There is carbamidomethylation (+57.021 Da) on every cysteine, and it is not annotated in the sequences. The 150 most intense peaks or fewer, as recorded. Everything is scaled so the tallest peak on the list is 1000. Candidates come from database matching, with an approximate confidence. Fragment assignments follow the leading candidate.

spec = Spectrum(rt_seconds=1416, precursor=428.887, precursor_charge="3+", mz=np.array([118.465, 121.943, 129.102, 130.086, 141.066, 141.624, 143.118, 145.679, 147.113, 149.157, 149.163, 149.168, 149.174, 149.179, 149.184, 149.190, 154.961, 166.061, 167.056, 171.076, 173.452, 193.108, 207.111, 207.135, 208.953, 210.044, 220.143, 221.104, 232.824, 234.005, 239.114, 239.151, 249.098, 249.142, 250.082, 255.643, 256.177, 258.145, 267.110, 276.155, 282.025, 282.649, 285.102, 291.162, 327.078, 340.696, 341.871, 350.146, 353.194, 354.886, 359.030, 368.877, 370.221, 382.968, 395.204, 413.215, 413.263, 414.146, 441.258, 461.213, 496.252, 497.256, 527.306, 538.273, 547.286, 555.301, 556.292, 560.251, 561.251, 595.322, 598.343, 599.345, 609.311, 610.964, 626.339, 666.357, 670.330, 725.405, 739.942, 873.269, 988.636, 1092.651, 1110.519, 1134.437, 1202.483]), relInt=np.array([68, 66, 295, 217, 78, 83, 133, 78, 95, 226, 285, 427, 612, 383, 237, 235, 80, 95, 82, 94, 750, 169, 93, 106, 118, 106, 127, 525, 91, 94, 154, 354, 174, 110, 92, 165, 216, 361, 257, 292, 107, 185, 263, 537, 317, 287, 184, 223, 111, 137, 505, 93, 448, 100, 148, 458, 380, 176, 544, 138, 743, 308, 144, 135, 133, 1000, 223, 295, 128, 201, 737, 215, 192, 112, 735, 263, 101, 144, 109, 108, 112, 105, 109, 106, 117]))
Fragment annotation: 147.113 y1 +K; 276.155 y2 +E; 413.215 y3 +H; 207.111 y3^2; 560.251 y4 +M[+15.9949]; 256.177 b2 +VR; 370.221 b3 +N; 441.258 b4 +A; 555.301 b5 +N; 626.339 b6 +A; 725.405 b7 +V; 129.102 y1-18; 130.086 y1-17; 258.145 y2-18; 395.204 y3-18; 595.322 y5-64; 666.357 y6-64; 239.151 b2-17; 353.194 b3-17; 538.273 b5-17; 609.311 b6-17; 496.252 b9-18^2; 413.263 a4; 527.306 a5; 598.343 a6; 414.146 internal-M[+15.9949]HE; 561.251 y4 iso1; 599.345 a6 iso1
Rank 1: VRNANAVM[+15.9949]HEK (confidence 99%)
Mods: oxidation on M8; Theoretical neutral mass: 1283.6405 Da; Explained intensity: 45%; Cleavages seen: 9 of 10; Protein match: Small ribosomal subunit protein uS8 (rpsH, Q8RIH0); Location: 14-24; Species: Fusobacterium nucleatum; Measured neutral mass: 1283.639 Da; Order not shown by the fragments: V1-R2

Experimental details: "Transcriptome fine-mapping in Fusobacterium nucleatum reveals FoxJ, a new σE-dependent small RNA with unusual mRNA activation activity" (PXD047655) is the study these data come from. Origin (species): Fusobacterium nucleatum subsp. nucleatum ATCC 23726. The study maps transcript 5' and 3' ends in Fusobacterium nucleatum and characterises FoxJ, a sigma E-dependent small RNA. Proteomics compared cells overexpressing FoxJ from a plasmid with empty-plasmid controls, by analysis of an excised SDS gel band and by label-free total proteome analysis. Conditions of this sample: strain: ATCC 23726; material: cells; genome: NZ_CP028109.1. The digesting enzyme was trypsin. Fragmentation by HCD; spectra measured on Orbitrap Fusion.